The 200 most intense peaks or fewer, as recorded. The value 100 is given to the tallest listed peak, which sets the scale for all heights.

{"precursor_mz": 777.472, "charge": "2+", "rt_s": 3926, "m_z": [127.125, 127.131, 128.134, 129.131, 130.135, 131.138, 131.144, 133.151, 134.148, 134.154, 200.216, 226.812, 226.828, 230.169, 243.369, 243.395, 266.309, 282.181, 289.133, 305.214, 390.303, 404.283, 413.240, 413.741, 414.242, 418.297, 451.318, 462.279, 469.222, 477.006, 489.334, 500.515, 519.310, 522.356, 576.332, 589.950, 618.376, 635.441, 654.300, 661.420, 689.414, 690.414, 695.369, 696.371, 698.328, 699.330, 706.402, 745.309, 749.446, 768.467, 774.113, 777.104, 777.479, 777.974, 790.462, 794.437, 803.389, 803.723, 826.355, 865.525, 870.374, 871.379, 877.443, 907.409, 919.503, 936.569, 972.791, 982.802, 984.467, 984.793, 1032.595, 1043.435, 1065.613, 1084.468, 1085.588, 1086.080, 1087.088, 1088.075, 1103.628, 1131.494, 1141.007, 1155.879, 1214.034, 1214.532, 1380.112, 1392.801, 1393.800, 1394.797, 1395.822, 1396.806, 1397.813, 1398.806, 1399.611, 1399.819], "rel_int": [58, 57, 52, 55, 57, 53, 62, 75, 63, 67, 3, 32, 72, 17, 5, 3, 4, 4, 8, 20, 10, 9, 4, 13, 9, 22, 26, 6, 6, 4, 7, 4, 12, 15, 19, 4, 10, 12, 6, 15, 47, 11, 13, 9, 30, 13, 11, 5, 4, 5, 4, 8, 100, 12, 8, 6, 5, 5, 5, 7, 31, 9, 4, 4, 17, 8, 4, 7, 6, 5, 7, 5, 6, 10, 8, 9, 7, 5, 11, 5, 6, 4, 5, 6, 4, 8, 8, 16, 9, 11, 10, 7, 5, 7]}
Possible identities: {"(+304.21)-LAEATELAK(+304.21)": "high, 99%"}
Calculated monoisotopic mass: 1552.9322 Da
Explained intensity: 55%
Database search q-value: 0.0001
Precursor neutral mass: 1552.929 Da
Order not fixed by the main ion series: none
Identified fragments:
451.318	y1
522.356	y2
635.441	y3
865.525	y5
936.569	y6
1065.613	y7
418.297	b1
489.334	b2
618.376	b3
689.414	b4
790.462	b5
919.503	b6
1032.595	b7
1103.628	b8
390.303	a1
661.420	a4
768.467	precursor-18^2
305.214	tag ion
127.125	reporter ion
127.131	reporter ion
128.134	reporter ion
129.131	reporter ion
130.135	reporter ion
131.138	reporter ion
131.144	reporter ion
133.151	reporter ion
134.148	reporter ion
134.154	reporter ion
690.414	b4 isotope

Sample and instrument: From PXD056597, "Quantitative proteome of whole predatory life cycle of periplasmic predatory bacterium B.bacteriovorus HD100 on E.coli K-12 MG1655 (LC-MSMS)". Sample: Bdellovibrio bacteriovorus HD100. The sample: strain: HD100 and K-12 MG1655; material: cell pellet; genotype: wild type; medium: Ca/HEPES buffer. Protein cleavage by trypsin. Spectra from Orbitrap Fusion Lumos.